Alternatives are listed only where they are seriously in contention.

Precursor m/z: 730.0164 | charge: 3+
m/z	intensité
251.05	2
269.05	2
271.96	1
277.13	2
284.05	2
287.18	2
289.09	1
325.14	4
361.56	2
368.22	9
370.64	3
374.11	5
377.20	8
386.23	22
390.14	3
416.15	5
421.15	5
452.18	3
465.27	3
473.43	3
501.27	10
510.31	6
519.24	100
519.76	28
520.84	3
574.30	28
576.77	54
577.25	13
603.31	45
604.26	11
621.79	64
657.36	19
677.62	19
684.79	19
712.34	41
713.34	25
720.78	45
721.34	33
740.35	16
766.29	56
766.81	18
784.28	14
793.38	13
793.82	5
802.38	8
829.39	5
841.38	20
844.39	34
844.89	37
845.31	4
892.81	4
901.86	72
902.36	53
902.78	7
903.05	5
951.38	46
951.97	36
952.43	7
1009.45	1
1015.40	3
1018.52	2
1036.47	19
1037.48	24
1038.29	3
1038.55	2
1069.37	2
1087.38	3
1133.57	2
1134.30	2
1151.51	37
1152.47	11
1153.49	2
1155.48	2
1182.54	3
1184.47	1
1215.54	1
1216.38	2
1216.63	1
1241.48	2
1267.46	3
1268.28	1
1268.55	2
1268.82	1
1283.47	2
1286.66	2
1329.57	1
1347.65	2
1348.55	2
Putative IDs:
1. GTKVDGVYTDDPVTHPEAMR	99%
PTMs: none | Theoretical neutral mass: 2187.0266 Da | Precursor error: +0.3 ppm | Share of listed intensity explained: 53% | Bond coverage: 13 of 19 | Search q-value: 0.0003 | From protein: Uridylate kinase (pyrH, A0A1E7Z0Q3) | Location: 162-181 | Species: Acidithiobacillus caldus | Order not fixed by the main ion series: G1-T2, G6-V7, P12-V13, P16-E17, A18-R20
Fragment assignments: 251.05: b5++, 287.18: b3, 368.22: b4-H2O, 370.64: y6++, 377.20: y3, 386.23: b4, 421.15: y7++, 501.27: b5, 519.24: b10++ or y9++, 577.25: y10++, 603.31: y5, 604.26: y5 M+1, 657.36: b7, 677.62: y18+++, 684.79: y12++, 740.35: y6, 766.29: y13++, 784.28: b15-H2O++, 793.38: b15++, 802.38: b8-H2O, 841.38: y7, 844.89: y15++, 901.86: y16++, 951.38: y17++, 1015.40: y18++, 1036.47: b10, 1037.48: y9, 1038.29: y9 M+1, 1151.51: b11, 1267.46: y11, 1268.28: y11 M+1, 1347.65: b13

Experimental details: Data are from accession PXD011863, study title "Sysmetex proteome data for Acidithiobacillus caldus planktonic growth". The specimen is from Acidithiobacillus caldus. Sample details: material: planktonic cells. Peptides were produced with trypsin as the protease. The instrument was LTQ Orbitrap Elite. Low-resolution MS/MS; allow 0.5 m/z on fragment masses.